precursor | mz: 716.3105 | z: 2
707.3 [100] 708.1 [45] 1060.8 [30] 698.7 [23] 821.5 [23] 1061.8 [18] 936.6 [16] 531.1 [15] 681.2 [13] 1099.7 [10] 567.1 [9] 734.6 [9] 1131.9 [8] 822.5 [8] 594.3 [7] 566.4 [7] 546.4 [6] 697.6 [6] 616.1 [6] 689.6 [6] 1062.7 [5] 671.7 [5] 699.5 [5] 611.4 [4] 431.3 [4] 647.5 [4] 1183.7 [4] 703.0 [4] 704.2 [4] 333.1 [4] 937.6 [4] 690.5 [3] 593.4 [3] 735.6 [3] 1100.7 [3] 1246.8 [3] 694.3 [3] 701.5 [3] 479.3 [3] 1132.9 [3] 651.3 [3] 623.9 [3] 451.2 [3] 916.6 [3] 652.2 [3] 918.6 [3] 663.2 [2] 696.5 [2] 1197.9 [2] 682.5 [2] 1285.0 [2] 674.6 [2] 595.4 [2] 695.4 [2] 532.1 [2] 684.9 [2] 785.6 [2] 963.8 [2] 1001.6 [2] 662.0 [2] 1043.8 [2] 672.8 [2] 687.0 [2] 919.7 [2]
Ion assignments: 431.3 is y4, 546.4 is y5, 647.5 is y6, 734.6 is y7, 821.5 is y8, 936.6 is y9, 1099.7 is y10, 1246.8 is y11, 623.9 is y11++, 611.4 is b5, 1001.6 is b9, 918.6 is y9-H2O, 479.3 is b4-NH3, 593.4 is b5-H2O, 594.3 is b5-NH3, 707.3 is precursor-H2O++, 595.4 is b5-NH3 13C, 735.6 is y7 13C, 822.5 is y8 13C, 937.6 is y9 13C, 1100.7 is y10 13C
Likeliest peptide: QGFYDSSTDQAGR
Probability: 0.99
PTMs: none; Elemental formula: C59H86N18O24; Calculated mass: 1430.6062 Da; Explained intensity: 45%

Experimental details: The sample was obtained from Selaginella moellendorffii. Co-fractionation mass spectrometry of a native protein extract from the spike moss Selaginella moellendorffii to discover conserved protein complexes. One extract from green tissue was separated by size exclusion chromatography and by a triple-column ion exchange series, and each fraction was analysed by LC-MS/MS. Sample conditions: run type: fraction series; material: green tissue; extract: native protein extract, size exclusion chromatography; fraction: SEC fraction 26. The digestion used trypsin. The instrument was Orbitrap Fusion Lumos. Low-resolution MS/MS; allow 0.5 m/z on fragment masses.